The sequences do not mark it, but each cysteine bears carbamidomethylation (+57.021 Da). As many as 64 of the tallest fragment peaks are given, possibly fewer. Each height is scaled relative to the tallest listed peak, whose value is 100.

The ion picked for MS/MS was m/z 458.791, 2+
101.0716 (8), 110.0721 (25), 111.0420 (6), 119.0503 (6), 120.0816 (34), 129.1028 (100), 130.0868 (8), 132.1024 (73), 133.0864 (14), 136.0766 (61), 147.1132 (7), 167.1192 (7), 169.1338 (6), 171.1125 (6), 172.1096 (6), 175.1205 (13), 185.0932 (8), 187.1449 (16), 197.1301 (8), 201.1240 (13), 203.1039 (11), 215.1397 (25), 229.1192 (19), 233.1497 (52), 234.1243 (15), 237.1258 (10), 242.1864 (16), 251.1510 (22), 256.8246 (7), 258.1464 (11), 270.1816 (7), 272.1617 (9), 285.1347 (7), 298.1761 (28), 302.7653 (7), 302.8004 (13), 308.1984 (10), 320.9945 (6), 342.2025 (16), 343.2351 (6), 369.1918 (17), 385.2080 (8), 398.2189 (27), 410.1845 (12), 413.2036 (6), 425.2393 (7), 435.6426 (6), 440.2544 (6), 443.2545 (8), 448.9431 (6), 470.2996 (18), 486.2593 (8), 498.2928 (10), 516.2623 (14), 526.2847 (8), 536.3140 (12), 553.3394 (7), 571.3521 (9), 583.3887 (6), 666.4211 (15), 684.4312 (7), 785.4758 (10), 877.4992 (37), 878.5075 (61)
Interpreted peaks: 132.1024 (y1 +L); 233.1497 (y2 +T); 242.1864 (b2 +LK); 470.2996 (b4 +LD); 583.3887 (b5 +L); 684.4312 (b6 +T); 785.4758 (b7 +T); 215.1397 (y2-H2O); 666.4211 (b6-H2O); 342.2025 (internal LDL); 443.2545 (internal LDLT)
Possible sequences:
1) LKLDLTTL (near certain)
Calculated monoisotopic mass: 915.5641 Da | Matched intensity: 24% | Cleavages seen: 5 of 7 | Neutral mass: 915.567 Da | Order taken from the database: L1-K2, L3-D4

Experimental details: Species in the dataset: Mus musculus and Rattus norvegicus. Enzyme used for proteolysis: trypsin. The fragments were produced by HCD.